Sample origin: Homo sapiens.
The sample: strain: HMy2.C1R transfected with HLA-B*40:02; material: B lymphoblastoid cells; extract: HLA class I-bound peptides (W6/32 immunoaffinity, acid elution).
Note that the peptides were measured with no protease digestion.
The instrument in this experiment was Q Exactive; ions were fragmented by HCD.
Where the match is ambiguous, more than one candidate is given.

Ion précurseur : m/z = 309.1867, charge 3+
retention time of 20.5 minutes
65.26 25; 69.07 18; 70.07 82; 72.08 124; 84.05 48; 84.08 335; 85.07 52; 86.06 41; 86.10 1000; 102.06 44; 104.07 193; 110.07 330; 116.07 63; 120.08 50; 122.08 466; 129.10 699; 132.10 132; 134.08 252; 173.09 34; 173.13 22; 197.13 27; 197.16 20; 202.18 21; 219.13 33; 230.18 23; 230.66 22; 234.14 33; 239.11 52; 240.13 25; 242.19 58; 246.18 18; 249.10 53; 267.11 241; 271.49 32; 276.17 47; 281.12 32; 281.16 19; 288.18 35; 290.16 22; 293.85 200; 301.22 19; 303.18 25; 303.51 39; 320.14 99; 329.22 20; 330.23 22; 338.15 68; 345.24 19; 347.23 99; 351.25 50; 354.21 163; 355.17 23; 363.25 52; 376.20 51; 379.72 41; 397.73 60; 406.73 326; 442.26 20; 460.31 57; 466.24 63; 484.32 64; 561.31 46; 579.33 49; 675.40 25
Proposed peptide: HEAKIKSL
Certainty: confident, 99%
Modifications: none
Calculated monoisotopic mass: 924.5393 Da
Intensity explained: 49%
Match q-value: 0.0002
Measured neutral mass: 924.538 Da
Assigned peaks: 84.05 = imm(E-H2O), 84.08 = imm(K-NH3), 86.10 = imm(L/I), 102.06 = imm(E), 110.07 = imm(H), 132.10 = y1+, 219.13 = y2+, 230.66 = y4++, 239.11 = a2+, 242.19 = int. KI, 249.10 = b2-H2O+, 267.11 = b2+, 281.16 = b5-H2O++, 290.16 = b5++, 303.18 = parent-H2O+++, 303.51 = parent-NH3+++, 320.14 = b3-H2O+, 329.22 = y3-H2O+, 330.23 = y6++, 338.15 = b3+, 347.23 = y3+, 354.21 = b6++, 397.73 = b7++, 442.26 = int. EAKI, 460.31 = y4+, 466.24 = b4+, 561.31 = b5-H2O+, 579.33 = b5+